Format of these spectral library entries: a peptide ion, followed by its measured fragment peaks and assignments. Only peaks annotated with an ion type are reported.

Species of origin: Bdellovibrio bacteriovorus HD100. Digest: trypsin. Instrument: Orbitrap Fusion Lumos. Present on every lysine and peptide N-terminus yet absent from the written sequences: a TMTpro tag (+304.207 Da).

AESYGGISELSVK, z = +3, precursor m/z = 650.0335
136.075	8 <imm. Y>
201.123	4 <internal IS>
217.081	11 <internal ES>
305.214	6 <tag ion>
312.154	4 <internal ISE-H2O>
330.165	3 <internal ISE>
376.251	7 <b1>
451.319	75 <y1>
505.293	10 <b2>
550.387	37 <y2>
574.313	7 <b3-H2O>
592.324	20 <b3>
637.419	59 <y3>
727.395	4 <a4>
737.378	7 <b4-H2O>
750.504	15 <y4>
755.388	21 <b4>
812.409	19 <b5>
841.437	2 <a6>
851.418	3 <b6-H2O>
869.431	100 <b6>
879.548	4 <y5>
954.523	7 <a7>
966.581	7 <y6>
982.514	20 <b7>
1051.533	7 <b8-H2O>
1069.542	6 <b8>
1180.583	4 <b9-H2O>
1198.591	10 <b9>
Confidence in the match: 0.99

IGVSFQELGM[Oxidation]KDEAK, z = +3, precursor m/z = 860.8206
305.213	19 <tag ion>
390.302	15 <a1>
418.298	40 <b1>
451.318	23 <y1>
475.318	21 <b2>
574.384	17 <b3>
651.394	10 <y3>
748.411	100 <y4-H2O>
766.427	8 <y4>
839.487	26 <prec-CH4SO^3+>
1065.582	17 <b7>
1178.660	46 <b8>
Confidence in the match: 0.99

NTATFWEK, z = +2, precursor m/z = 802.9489
305.213	56 <tag ion>
419.256	42 <b1>
451.319	100 <y1>
520.304	27 <b2>
580.361	43 <y2>
591.341	47 <b3>
692.387	50 <b4>
766.439	59 <y3>
794.441	21 <prec-NH3^2+>
811.460	16 <a5>
821.446	20 <b5-H2O>
839.457	60 <b5>
913.511	27 <y4>
997.539	27 <a6>
1014.553	34 <y5>
1025.531	32 <b6>
1085.591	22 <y6>
1154.578	46 <b7>
1186.640	14 <y7>
Confidence in the match: 0.99

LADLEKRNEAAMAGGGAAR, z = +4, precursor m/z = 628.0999
229.129	5 <y2-NH3>
305.214	16 <tag ion>
418.297	11 <b1>
478.967	6 <b7^3+>
488.257	22 <y6>
489.333	8 <b2>
555.303	40 <y14^3+>
559.293	19 <y7>
559.996	10 <b9^3+>
583.675	6 <b10^3+>
604.362	54 <b3>
636.012	100 <y16^3+>
690.333	15 <y8>
832.402	25 <y10>
846.487	14 <b5>
953.520	7 <y16^2+>
961.450	9 <y11>
Confidence in the match: 0.99

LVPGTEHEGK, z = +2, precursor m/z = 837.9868
305.214	19 <tag ion>
390.303	22 <a1>
418.298	100 <b1>
489.371	23 <a2>
508.341	46 <y2>
517.366	93 <b2>
579.808	23 <y8^2+>
637.381	25 <y3>
774.439	21 <y4>
1158.608	42 <y8>
Confidence in the match: 0.99

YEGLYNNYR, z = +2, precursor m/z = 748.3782
305.215	29 <tag ion>
321.157	20 <y2-NH3>
338.183	13 <y2>
435.197	11 <y3-NH3>
452.225	19 <y3>
468.279	17 <b1>
549.244	17 <y4-NH3>
597.321	18 <b2>
654.342	28 <b3>
739.433	28 <a4>
767.426	51 <b4>
899.436	100 <y7>
930.493	22 <b5>
1028.480	40 <y8>
Confidence in the match: 0.99